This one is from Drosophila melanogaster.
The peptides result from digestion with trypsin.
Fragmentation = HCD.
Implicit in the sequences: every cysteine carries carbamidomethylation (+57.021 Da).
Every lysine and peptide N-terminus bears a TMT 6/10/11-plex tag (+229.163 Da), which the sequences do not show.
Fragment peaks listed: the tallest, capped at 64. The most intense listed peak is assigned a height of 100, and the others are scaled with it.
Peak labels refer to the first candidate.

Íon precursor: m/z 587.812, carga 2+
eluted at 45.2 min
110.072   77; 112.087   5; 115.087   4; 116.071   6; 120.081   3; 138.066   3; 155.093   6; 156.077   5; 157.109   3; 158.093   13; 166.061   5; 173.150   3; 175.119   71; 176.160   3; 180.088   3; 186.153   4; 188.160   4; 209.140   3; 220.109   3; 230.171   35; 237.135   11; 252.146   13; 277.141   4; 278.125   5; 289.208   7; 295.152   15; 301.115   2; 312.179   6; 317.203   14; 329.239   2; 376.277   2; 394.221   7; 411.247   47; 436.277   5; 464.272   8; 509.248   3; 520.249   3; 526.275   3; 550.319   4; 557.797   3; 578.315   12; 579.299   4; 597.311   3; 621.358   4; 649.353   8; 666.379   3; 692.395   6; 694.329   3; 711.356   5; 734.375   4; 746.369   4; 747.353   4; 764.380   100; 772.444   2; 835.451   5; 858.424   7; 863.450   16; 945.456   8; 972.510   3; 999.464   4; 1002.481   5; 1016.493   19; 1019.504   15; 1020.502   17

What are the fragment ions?
* 175.12 = y1
* 312.18 = y2
* 411.25 = y3
* 526.28 = y4
* 597.31 = y5
* 711.36 = y6
* 858.42 = y7
* 317.20 = b1
* 464.27 = b2
* 578.32 = b3
* 649.35 = b4
* 764.38 = b5
* 863.45 = b6
* 157.11 = y1-H2O
* 158.09 = y1-NH3
* 295.15 = y2-NH3
* 394.22 = y3-NH3
* 509.25 = y4-NH3
* 694.33 = y6-NH3
* 746.37 = b5-H2O
* 747.35 = b5-NH3
* 289.21 = a1
* 436.28 = a2
* 550.32 = a3
* 621.36 = a4
* 835.45 = a6
* 579.30 = precursor-NH3 2+
* 209.14 = int(VH-CO)
* 237.14 = int(VH)
* 301.12 = int(NAD)
* 110.07 = immonium H
* 112.09 = immonium R-NH3
* 120.08 = immonium F
* 230.17 = whole tag

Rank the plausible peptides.
SFNADVHR
Confidence: 0.99

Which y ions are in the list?
y1, y2, y3, y4, y5, y6 and y7.

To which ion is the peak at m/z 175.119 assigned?
Peak at m/z 175.119, assigned y1: the last residue (R), charge 1+.

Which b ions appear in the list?
b1, b2, b3, b4, b5 and b6.

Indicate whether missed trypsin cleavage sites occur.
No missed sites.